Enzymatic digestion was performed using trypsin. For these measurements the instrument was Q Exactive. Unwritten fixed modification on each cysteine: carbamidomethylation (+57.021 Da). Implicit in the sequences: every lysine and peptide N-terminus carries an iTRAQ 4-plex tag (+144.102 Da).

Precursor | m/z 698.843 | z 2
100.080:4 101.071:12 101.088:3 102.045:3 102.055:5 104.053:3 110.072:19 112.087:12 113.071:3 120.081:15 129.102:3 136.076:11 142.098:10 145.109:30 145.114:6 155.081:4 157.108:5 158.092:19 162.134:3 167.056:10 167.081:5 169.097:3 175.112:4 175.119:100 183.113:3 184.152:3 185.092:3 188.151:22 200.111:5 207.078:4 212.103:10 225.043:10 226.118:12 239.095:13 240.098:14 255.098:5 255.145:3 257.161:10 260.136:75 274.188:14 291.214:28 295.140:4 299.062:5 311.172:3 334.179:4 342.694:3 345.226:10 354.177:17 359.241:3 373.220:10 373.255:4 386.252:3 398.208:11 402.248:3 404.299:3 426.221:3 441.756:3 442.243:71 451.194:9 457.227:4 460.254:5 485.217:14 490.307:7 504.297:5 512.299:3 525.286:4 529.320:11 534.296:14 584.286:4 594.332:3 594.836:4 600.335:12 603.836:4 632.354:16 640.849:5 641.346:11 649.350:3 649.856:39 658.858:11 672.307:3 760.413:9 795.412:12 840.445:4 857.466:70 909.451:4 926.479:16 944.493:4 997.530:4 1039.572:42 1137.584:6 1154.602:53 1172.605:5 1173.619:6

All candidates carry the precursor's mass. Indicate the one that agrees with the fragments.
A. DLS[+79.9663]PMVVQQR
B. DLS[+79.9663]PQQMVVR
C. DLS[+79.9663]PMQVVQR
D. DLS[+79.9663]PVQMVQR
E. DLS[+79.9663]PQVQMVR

Choice B, DLS[+79.9663]PQQMVVR.

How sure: almost certain
Identified fragments: 101.07 -> immonium Q; 104.05 -> immonium M; 112.09 -> immonium R-NH3; 145.11 -> whole tag; 157.11 -> y(1)-H2O; 158.09 -> y(1)-NH3; 175.12 -> y(1); 226.12 -> int. PQ; 257.16 -> y(2)-NH3; 260.14 -> b(1); 274.19 -> y(2); 345.23 -> a(2); 354.18 -> int. PQQ; 373.22 -> b(2); 373.26 -> y(3); 442.24 -> b(3)-H3PO4; 485.22 -> int. PQQM; 504.30 -> y(4); 584.29 -> int. PQQMV; 632.35 -> y(5); 649.86 -> precursor-H3PO4^2+; 760.41 -> y(6); 795.41 -> b(6)-H3PO4; 840.45 -> y(7)-NH3; 857.47 -> y(7); 926.48 -> y(8)-H3PO4; 1039.57 -> y(9)-H3PO4